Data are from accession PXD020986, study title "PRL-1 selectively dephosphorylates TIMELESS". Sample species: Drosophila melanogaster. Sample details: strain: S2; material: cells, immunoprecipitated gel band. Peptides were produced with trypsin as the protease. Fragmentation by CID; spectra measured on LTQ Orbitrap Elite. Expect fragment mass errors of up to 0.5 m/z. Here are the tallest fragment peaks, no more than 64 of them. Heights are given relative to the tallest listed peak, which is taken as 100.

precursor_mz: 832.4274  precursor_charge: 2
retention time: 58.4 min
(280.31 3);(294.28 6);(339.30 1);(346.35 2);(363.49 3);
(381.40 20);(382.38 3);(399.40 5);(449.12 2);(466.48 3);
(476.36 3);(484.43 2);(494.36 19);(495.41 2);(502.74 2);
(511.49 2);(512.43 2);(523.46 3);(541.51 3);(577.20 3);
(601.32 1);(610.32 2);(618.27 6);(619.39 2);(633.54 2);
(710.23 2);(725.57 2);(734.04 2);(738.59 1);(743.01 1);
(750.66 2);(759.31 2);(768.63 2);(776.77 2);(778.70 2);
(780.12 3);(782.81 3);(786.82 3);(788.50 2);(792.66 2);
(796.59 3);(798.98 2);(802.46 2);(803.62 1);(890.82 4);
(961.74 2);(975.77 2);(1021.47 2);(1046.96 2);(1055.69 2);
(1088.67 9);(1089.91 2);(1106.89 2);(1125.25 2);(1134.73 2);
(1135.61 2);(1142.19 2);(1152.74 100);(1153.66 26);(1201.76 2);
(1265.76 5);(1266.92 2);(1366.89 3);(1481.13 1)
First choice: SPLTIPTTS[+27.9949]LTEM[+15.9949]TK
Probability: 0.45
Lower-ranked matches: SPLTIPTT[+27.9949]SLTEM[+15.9949]TK (prob. 0.25); SPLTIPT[+27.9949]TSLTEM[+15.9949]TK (prob. 0.10)
The fragments leave the site open.
Peaks accounted for (top candidate): 280.31 b3-18, 381.40 b4-18, 382.38 b4-18 iso1, 399.40 b4, 484.43 a5, 494.36 b5-18, 495.41 b5-18 iso1, 512.43 b5, 577.20 y10^2, 780.12 y14-18^2, 1134.73 y10-18, 1135.61 y10-17, 1152.74 y10, 1153.66 y10 iso1, 1265.76 y11, 1266.92 y11 iso1, 1366.89 y12